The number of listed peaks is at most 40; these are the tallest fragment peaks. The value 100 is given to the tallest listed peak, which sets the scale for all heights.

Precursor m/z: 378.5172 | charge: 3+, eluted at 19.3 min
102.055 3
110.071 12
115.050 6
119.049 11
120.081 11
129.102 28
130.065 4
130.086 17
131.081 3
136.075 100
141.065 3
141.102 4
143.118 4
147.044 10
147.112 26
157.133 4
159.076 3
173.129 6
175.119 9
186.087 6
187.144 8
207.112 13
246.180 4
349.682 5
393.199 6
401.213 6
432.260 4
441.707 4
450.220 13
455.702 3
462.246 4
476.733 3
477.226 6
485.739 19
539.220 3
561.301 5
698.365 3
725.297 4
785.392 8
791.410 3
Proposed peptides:
* YANSHEWVK: 99%
Monoisotopic mass: 1132.5302 Da; Cleavages seen: 8 of 8
Ion assignments:
102.055 3 imm. E
110.071 12 imm. H
115.050 6 ?
119.049 11 ?
120.081 11 ?
129.102 28 y1-H2O
130.065 4 ?
130.086 17 y1-NH3
131.081 3 ?
136.075 100 imm. Y
141.065 3 ?
141.102 4 ?
143.118 4 ?
147.044 10 ?
147.112 26 y1
157.133 4 ?
159.076 3 ?
173.129 6 ?
175.119 9 ?
186.087 6 int AN
187.144 8 ?
207.112 13 a2
246.180 4 y2
349.682 5 y5++
393.199 6 y6++
401.213 6 ?
432.260 4 y3
441.707 4 y7-NH3++
450.220 13 y7++
455.702 3 ?
462.246 4 ?
476.733 3 y8-H2O++
477.226 6 y8-NH3++
485.739 19 y8++
539.220 3 ?
561.301 5 y4
698.365 3 y5
725.297 4 ?
785.392 8 y6
791.410 3 ?

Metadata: Source species: Arabidopsis thaliana. Arabidopsis seedlings carrying inducible VND7-VP16-GR, vector control, and seiv6 or seiv9 suppressor mutants were treated with dexamethasone or DMSO for 6 h. Ubiquitinated peptides were enriched and profiled to see how VND7 induction changes ubiquitination and how seiv mutations disturb it. Sample details: material: seedling; treatment: dexamethasone (DEX); dose: 10 uM; time: 6 h; medium: Murashige and Skoog medium; extract: ubiquitin remnant (K-ε-GG) peptide immunoprecipitation. Digestion: trypsin. Instrument and fragmentation method: Q Exactive Plus, HCD.